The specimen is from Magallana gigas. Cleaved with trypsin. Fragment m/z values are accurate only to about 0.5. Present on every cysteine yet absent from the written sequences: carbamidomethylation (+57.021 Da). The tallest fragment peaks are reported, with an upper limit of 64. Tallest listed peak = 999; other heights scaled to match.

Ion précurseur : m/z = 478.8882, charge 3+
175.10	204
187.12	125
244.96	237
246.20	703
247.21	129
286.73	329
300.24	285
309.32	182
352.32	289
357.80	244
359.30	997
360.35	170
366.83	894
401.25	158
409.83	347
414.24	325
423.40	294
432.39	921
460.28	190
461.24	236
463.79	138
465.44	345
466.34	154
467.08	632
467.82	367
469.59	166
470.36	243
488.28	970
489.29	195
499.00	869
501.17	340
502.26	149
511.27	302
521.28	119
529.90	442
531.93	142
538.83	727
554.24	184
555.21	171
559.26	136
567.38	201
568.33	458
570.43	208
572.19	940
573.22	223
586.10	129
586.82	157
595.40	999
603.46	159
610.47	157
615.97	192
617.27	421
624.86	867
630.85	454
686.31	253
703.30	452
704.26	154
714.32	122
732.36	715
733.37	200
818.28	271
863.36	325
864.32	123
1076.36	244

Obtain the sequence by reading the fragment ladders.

With a charge of 3+, the precursor at m/z 478.8882 amounts to 1433.643 Da as a neutral molecule.

y-ion series, C-terminus onward, starting at 19.018 (water plus a proton):
y1 175.10: +156.08 = R
y2 246.20: +71.10 = A
y3 359.30: +113.10 = L/I
y4 488.28: +128.98 = E
y5 617.27: +128.99 = E
y6 732.36: +115.09 = D
y7 863.36: +131.00 = M
What remains between the final y ion and the whole peptide (MH+)? 571.29 = a gap, left open

b ions read from the N-terminal end; the starting point is a proton (1.007):
b ion 187.12: +186.11 = a gap that could be W, or A + D, or E + G, or S + V
b ion 300.24: +113.12 = L/I
b ion 414.24: +114.00 = N
b ion 501.17: +86.93 = S
b ion 572.19: +71.02 = A
b ion 703.30: +131.11 = M
b ion 818.28: +114.98 = D
b ion 1076.36: +258.08 = a gap consistent with E + E
Final b -> MH+ less water: 340.28 = a gap, left open

Sequence with mass gaps: <186.11>LNSAMDEELAR. I and L are not distinguished.

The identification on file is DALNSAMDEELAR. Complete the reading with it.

Gap 186.11 -> DA (186.064)
Its calculated mass is 1433.646 Da, and the precursor gives 1433.643.

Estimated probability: 99%
Fragment matches:
175.10,y1+
246.20,y2+
359.30,y3+
488.28,y4+
617.27,y5+
309.32,y5++
732.36,y6+
366.83,y6++
863.36,y7+
432.39,y7++
467.82,y8++
511.27,y9++
568.33,y10++
624.86,y11++
187.12,b2+
300.24,b3+
414.24,b4+
501.17,b5+
572.19,b6+
286.73,b6++
703.30,b7+
352.32,b7++
818.28,b8+
409.83,b8++
1076.36,b10+
538.83,b10++
595.40,b11++
630.85,b12++
714.32,y6-H2O+
357.80,y6-H2O++
559.26,y10-H2O++
615.97,y11-H2O++
554.24,b6-H2O+
686.31,b7-NH3+
529.90,b10-H2O++
360.35,y3+ 13C
489.29,y4+ 13C
502.26,b5+ 13C
573.22,b6+ 13C
704.26,b7+ 13C
733.37,y6+ 13C
864.32,y7+ 13C